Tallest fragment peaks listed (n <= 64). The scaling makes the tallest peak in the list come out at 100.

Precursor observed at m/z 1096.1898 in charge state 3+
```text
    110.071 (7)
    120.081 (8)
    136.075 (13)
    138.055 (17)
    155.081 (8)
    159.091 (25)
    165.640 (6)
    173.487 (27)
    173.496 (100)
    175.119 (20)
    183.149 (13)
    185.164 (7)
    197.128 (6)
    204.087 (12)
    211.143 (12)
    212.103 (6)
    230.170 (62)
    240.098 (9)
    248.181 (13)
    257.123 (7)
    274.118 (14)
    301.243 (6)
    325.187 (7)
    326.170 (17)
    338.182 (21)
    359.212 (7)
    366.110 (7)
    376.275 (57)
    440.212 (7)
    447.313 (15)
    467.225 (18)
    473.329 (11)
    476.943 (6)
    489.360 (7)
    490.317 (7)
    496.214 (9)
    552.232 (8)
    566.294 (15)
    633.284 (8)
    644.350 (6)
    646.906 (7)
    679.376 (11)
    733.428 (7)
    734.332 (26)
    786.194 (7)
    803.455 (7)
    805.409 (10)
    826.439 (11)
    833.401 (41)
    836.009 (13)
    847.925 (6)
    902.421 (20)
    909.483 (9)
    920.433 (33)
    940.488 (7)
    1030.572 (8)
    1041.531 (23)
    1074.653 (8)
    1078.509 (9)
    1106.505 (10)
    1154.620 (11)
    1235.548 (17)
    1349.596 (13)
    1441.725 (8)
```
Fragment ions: 175.119 (y1), 338.182 (y2), 467.225 (y3), 566.294 (y4), 679.376 (y5), 826.439 (y6), 940.488 (y7), 1041.531 (y8), 1154.620 (y9), 1441.725 (y12), 359.212 (b1), 633.284 (b3), 734.332 (b4), 833.401 (b5), 920.433 (b6), 1106.505 (b7), 1235.548 (b8), 1349.596 (b9), 902.421 (b6-18), 805.409 (a5), 325.187 (internal NPL), 326.170 (internal PLD), 440.212 (internal NPLD), 120.081 (imm. F), 136.075 (imm. Y), 159.091 (imm. W), 230.170 (cleaved tag)
Peptide matches:
1. [TMT6plex]-ENC[Carbamidomethyl]TVSWENPLDNGGTEITNFIVEYR (99%)
PTMs: a TMT 6/10/11-plex tag on the N-terminus and carbamidomethylation on C3 | Formula: C140[13C]4H217N36[15N]O49S | Theoretical neutral mass: 3285.5451 Da | Mass error: +0.7 ppm | Explained intensity: 49% | Bonds covered: 18 of 25 | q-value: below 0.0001 | Neutral mass: 3285.548 Da | Order taken from the database: N2-C3, P10-G14, G15-E17

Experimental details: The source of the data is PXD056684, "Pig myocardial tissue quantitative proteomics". Species sampled: Sus scrofa domesticus. Conditions of this sample: strain: Large White; material: myocardial tissue. The protein sample was treated with trypsin for digestion. Acquisition: HCD on Orbitrap Fusion.